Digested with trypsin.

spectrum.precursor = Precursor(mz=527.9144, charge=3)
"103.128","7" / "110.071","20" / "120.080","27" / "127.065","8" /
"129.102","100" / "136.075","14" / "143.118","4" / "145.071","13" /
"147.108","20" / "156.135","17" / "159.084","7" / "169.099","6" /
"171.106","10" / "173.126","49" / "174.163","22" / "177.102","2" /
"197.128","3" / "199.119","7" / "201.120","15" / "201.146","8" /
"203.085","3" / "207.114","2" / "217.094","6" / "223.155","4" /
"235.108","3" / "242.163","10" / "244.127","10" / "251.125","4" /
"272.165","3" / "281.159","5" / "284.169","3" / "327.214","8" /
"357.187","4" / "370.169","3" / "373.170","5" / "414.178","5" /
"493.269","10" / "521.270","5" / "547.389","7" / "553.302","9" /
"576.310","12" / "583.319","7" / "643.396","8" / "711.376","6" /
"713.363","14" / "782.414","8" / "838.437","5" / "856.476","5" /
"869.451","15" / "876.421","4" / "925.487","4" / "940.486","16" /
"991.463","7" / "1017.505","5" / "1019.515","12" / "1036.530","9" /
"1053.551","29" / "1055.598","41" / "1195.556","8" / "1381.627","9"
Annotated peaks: y5 576.310 | y6 713.363 | y6^2+ 357.187 | y7 876.421 | y8 991.463 | y10 1195.556 | y12 1381.627 | b2 201.120 | b3 272.165 | a2 173.126 | imm H 110.071 | imm F 120.080 | imm Y 136.075
Peptide candidates:
#1 SLADGFDYHSSINR, highly likely
Modified residues: none
Formula: C68H100N20O24
Theoretical neutral mass: 1580.7219 Da
Explained intensity: 27%
Cleavages seen: 7 of 13
Observed mass: 1580.721 Da
Termini: one end was not made by the enzyme
Order not fixed by the main ion series: S1-L2, G5-F6, S10-R14